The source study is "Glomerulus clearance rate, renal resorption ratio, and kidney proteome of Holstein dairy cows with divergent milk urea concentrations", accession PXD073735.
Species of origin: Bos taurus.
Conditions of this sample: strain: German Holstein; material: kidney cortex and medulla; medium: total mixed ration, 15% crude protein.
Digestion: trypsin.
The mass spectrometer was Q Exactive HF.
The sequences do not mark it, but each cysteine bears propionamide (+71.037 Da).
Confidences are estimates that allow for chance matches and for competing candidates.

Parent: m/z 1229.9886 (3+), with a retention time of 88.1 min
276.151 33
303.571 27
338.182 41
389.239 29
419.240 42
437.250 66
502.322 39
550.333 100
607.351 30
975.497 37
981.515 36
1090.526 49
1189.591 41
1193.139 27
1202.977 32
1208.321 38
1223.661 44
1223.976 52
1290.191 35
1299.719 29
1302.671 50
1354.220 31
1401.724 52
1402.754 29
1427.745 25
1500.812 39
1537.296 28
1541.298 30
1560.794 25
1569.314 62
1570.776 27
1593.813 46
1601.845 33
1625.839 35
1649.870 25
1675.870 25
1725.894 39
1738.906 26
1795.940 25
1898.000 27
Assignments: y(2) +EK 276.15, y(3) +L 389.24, y(4) +I 502.32, y(8) 975.50, y(9) +D 1090.53, y(10) +V 1189.59, y(11) +L 1302.67, y(12) +V 1401.72, y(13) +V 1500.81, y(14) +T 1601.85, y(15) +H 1738.91, y(16) +G 1795.94, y(32)²⁺ 1569.31, y(33)²⁺ +I 1625.84, y(35)²⁺ +TV 1725.89, b(3) +HVT 338.18, b(4) +V 437.25, b(5) +I 550.33, b(6) +G 607.35, b(10) 981.52, b(26)²⁺ 1193.14, b(34)²⁺ 1649.87, b(4)-H2O 419.24, b(17)-NH3 1560.79, b(28)-H2O²⁺ 1290.19, p-CH4SO³⁺ 1208.32, p-H2O³⁺ 1223.66, p-NH3³⁺ 1223.98
Peptide: HVTVIGGGLM[+15.9949]GAGIAQVAAATGHTVVLVDQTEDILEK as its M+1 isotope
Confidence: high, 85%
Elemental formula: C160H268N44O53S
Monoisotopic mass: 3685.9349 Da
Intensity explained: 76%
Cleavages seen: 18 of 36